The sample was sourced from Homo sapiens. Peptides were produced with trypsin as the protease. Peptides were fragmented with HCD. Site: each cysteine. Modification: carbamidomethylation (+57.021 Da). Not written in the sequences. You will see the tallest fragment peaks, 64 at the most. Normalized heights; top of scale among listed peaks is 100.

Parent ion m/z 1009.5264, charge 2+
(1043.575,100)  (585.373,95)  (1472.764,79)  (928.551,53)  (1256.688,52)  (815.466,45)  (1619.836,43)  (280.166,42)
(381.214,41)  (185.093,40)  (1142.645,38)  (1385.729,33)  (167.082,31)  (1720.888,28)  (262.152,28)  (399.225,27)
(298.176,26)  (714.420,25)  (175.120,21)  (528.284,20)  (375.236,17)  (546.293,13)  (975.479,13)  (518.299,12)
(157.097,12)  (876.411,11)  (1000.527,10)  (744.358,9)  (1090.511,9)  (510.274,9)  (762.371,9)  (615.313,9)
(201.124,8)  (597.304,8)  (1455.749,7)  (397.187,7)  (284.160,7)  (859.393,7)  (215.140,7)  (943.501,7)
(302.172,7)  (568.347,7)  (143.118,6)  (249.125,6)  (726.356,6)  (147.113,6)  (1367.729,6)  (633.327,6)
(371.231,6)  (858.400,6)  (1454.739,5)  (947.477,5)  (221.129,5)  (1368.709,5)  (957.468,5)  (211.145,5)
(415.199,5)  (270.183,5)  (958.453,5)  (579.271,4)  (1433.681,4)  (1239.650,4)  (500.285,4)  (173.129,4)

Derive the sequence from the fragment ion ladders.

The neutral mass is 2017.038 Da for the 2+ precursor at m/z 1009.5264.

Starting from water plus a proton (19.018), the y series reads from the C-terminus:
y1 175.120: +156.102 = R
y2 262.152: +87.032 = S
y3 375.236: +113.084 = L/I
y5 585.373: +210.137 = a gap that fits L/I + P (order open)
y6 714.420: +129.047 = E
y7 815.466: +101.046 = T
y8 928.551: +113.085 = L/I
y9 1043.575: +115.024 = D
y10 1142.645: +99.070 = V
y11 1256.688: +114.043 = N
y12 1385.729: +129.041 = E
y13 1472.764: +87.035 = S
y14 1619.836: +147.072 = F
y15 1720.888: +101.052 = T
MH+ minus the last y ion: 297.16 = a gap, left open

b ladder (N-terminus first), start = proton (1.007):
b2 185.093: +184.086 = a gap that fits P + S (order open)
b3 298.176: +113.083 = L/I
b4 399.225: +101.049 = T
b5 546.293: +147.068 = F
b6 633.327: +87.034 = S
b7 762.371: +129.044 = E
b8 876.411: +114.040 = N
b9 975.479: +99.068 = V
b10 1090.511: +115.032 = D
b? 1433.681: +343.170 = a gap, left open

Reading, N- to C-terminus: [184.086 Da]LTFSENVDLTE[210.137 Da]LSR (unresolved stretches are given as masses). I and L are not distinguished.

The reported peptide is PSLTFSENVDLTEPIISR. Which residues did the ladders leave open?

Gap 184.086 -> PS (184.085)
Gap 210.137 -> PI (210.137)
The peptide's calculated mass is 2017.037 Da.

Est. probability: 0.99
Assignments: 175.120 (y1 +R); 262.152 (y2 +S); 375.236 (y3 +I); 585.373 (y5 +PI); 714.420 (y6 +E); 815.466 (y7 +T); 928.551 (y8 +L); 1043.575 (y9 +D); 1142.645 (y10 +V); 1256.688 (y11 +N); 1385.729 (y12 +E); 1472.764 (y13 +S); 1619.836 (y14 +F); 1720.888 (y15 +T); 185.093 (b2 +PS); 298.176 (b3 +L); 399.225 (b4 +T); 546.293 (b5 +F); 633.327 (b6 +S); 762.371 (b7 +E); 876.411 (b8 +N); 975.479 (b9 +V); 1090.511 (b10 +D); 1433.681 (b13 +LTE); 568.347 (y5-NH3); 1239.650 (y11-NH3); 1367.729 (y12-H2O); 1368.709 (y12-NH3); 1454.739 (y13-H2O); 1455.749 (y13-NH3); 167.082 (b2-H2O); 280.166 (b3-H2O); 381.214 (b4-H2O); 528.284 (b5-H2O); 615.313 (b6-H2O); 744.358 (b7-H2O); 858.400 (b8-H2O); 859.393 (b8-NH3); 957.468 (b9-H2O); 958.453 (b9-NH3); 157.097 (a2); 270.183 (a3); 371.231 (a4); 518.299 (a5); 1000.527 (precursor-H2O^2+); 173.129 (int. SL-CO); 201.124 (int. SL); 211.145 (int. PI); 215.140 (int. LT); 221.129 (int. TF-CO); 249.125 (int. TF); 284.160 (int. SLT-H2O); 302.172 (int. SLT)